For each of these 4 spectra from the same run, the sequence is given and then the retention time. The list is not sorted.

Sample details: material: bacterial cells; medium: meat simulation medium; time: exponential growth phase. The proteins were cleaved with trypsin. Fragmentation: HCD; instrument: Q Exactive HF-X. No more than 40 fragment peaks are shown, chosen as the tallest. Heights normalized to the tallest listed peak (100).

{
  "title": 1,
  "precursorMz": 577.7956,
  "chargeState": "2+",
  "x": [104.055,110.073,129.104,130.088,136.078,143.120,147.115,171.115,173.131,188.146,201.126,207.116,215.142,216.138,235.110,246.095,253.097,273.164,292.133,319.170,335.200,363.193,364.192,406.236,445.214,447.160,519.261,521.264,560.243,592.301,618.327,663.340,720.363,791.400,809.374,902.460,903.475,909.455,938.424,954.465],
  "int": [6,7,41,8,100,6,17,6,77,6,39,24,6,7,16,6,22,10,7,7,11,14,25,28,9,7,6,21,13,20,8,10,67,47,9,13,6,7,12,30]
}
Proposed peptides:
#1 SLYAGAAN[Deamidated]ASTK | 99%
What each peak is:
- 136.08: Imm-Y
- 173.13: a2
- 720.36: y8
- 791.40: y9
- 129.10: y1-H2O
- 201.13: b2
- 954.47: y10
- 406.24: y4
- 364.19: b3
- 207.12: int(YA-CO)
- 521.26: y5
- 592.30: y6
- 147.12: y1
- 235.11: int(YA)
- 335.20: y3
- 663.34: y7
- 130.09: y1-NH3
- 292.13: int(YAG)
Eluted at 30.9 min

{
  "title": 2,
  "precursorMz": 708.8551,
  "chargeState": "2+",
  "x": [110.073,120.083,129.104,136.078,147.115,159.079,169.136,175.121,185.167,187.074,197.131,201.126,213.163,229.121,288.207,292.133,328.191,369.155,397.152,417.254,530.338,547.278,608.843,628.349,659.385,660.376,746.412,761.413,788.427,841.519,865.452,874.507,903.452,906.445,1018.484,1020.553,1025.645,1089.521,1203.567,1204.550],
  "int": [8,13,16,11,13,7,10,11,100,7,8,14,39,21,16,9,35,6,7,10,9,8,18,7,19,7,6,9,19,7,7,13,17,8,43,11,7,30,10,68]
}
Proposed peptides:
#1 VLDAN[Deamidated]DEEIELR | 99%
What each peak is:
- 185.17: a2
- 1204.55: y10
- 1018.48: y8
- 213.16: b2
- 328.19: b3
- 1089.52: y9
- 229.12: int(LD)
- 659.39: y5
- 788.43: y6
- 903.45: y7
- 288.21: y2
- 201.13: int(LD-CO)
- 175.12: y1
- 417.25: y3
- 530.34: y4
- 159.08: int(DA-CO)
- 187.07: int(DA)
Eluted at 45.2 min

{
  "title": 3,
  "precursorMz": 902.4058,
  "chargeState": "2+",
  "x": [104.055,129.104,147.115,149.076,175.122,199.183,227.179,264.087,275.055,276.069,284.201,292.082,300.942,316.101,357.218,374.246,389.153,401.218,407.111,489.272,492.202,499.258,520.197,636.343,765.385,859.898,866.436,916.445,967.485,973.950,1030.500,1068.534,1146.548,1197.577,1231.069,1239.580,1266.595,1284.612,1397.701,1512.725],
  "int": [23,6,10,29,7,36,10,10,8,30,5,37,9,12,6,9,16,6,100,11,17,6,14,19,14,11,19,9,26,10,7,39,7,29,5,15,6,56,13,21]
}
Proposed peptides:
#1 MC[Carbamidomethyl]DLSETTTEFDQVK | 99%
What each peak is:
- 407.11: b3
- 1284.61: y11
- 1068.53: y9
- 292.08: b2
- 276.07: int(C[Carbamidomethyl]D)
- 1197.58: y10
- 967.49: y8
- 104.06: Imm-M
- 1512.73: y13
- 636.34: y5
- 866.44: y7
- 492.20: a4
- 389.15: int(C[Carbamidomethyl]DL)
- 520.20: b4
- 765.39: y6
- 1397.70: y12
- 489.27: y4
- 264.09: a2
- 147.12: y1
- 374.25: y3
- 1266.60: y11-H2O
- 129.10: y1-H2O
- 357.22: y3-NH3
Eluted at 46.4 min

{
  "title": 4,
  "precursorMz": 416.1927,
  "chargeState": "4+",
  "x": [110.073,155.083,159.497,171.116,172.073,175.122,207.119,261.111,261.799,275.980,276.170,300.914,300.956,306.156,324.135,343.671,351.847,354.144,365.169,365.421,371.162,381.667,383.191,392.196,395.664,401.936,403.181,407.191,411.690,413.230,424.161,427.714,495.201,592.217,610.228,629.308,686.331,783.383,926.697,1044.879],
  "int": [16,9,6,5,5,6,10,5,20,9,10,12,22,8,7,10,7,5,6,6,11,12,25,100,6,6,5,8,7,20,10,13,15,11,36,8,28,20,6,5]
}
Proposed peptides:
#1 ADHGNDPTAPGTDHTR | 99%
What each peak is:
- 392.20: y7++
- 610.23: b6
- 686.33: y6
- 383.19: y7-H2O++
- 413.23: y3
- 261.80: y7+++
- 783.38: y7
- 110.07: Imm-H
- 495.20: b5
- 427.71: y8++
- 592.22: b6-H2O
- 371.16: int(PGTD)
- 207.12: y3++
- 424.16: int(DHGN)
- 276.17: y2
- 343.67: y6++
- 155.08: int(PG)
- 306.16: y5-H2O++
- 629.31: y5
- 411.69: p-H2O++++
- 324.14: b3
- 395.66: b8-H2O++
- 175.12: y1
- 354.14: b7++
- 172.07: int(GN)
Eluted at 21.0 min